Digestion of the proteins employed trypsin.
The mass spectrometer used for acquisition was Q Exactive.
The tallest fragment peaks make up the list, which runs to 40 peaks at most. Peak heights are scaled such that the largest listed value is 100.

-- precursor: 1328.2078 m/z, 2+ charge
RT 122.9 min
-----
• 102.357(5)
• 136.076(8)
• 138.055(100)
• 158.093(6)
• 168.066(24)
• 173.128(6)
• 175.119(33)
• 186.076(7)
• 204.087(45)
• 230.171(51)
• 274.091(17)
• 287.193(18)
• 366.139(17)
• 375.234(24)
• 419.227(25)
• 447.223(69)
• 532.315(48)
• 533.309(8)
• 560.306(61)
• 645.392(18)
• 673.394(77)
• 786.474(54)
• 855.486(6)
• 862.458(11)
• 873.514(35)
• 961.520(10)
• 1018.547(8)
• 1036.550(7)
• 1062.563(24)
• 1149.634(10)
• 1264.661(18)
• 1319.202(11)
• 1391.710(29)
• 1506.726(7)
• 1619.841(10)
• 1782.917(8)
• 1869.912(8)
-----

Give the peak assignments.
y1+ at 175.119, y3+ at 375.234, y8+ at 862.458, y9+ at 961.520, y10+ at 1062.563, y13+ at 1391.710, y15+ at 1619.841, y16+ at 1782.917, y17+ at 1869.912, b1+ at 287.193, b2+ at 447.223, b3+ at 560.306, b4+ at 673.394, b5+ at 786.474, b6+ at 873.514, b7+ at 1036.550, b8+ at 1149.634, b9+ at 1264.661, y1-NH3+ at 158.093, b6-H2O+ at 855.486, b7-H2O+ at 1018.547, a2+ at 419.227, a3+ at 532.315, a4+ at 645.392, precursor-H2O++ at 1319.202, immonium Y at 136.076, tag ion at 230.171

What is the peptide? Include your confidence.
[TMT6plex]-GC[Carbamidomethyl]ILLSYLDETVTVSASLESLR - 99%

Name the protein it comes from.
Alpha-2-macroglobulin (A2M, A0ABI7YCN6), residues 36 to 57.

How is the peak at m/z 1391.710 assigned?
Ion: y13+. m/z: 1391.710. Corresponds to the last 13 residues (ETVTVSASLESLR), charge 1+.